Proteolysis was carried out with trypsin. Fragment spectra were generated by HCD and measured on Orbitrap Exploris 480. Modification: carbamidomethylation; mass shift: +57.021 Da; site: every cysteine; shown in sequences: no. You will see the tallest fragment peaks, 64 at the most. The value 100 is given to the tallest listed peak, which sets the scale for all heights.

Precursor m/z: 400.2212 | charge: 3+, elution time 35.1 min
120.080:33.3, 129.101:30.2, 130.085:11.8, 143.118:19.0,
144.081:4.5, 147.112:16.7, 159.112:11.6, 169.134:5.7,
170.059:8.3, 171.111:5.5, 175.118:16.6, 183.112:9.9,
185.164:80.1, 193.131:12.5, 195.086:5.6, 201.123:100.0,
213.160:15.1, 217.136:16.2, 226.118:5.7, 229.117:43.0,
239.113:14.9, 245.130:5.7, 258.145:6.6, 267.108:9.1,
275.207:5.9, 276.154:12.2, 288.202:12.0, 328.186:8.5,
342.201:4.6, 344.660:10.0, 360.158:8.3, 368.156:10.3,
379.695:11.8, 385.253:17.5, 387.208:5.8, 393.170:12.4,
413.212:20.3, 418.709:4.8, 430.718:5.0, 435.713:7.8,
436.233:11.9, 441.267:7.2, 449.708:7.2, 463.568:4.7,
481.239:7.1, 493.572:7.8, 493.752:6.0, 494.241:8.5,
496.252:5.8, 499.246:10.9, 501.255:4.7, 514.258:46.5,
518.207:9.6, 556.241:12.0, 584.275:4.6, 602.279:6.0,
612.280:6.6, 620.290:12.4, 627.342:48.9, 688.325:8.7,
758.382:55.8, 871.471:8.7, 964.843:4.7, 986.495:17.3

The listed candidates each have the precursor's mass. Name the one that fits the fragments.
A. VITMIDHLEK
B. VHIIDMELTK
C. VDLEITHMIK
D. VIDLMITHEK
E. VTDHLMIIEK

Answer D: VIDLMITHEK.

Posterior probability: 0.99
Interpreted peaks: 129.101 = y1-H2O, 130.085 = y1-NH3, 147.112 = y1, 185.164 = a2, 201.123 = int(ID-CO), 213.160 = b2, 217.136 = int(LM-CO), 229.117 = int(ID), 239.113 = int(TH), 245.130 = int(LM), 258.145 = y2-H2O, 267.108 = int(HE), 276.154 = y2, 328.186 = b3, 342.201 = int(IDL), 360.158 = int(DLM), 368.156 = int(THE), 379.695 = y6 2+, 413.212 = y3, 436.233 = y7 2+, 441.267 = b4, 481.239 = int(ITHE), 493.752 = y8 2+, 496.252 = y4-H2O, 514.258 = y4, 627.342 = y5, 758.382 = y6, 871.471 = y7, 986.495 = y8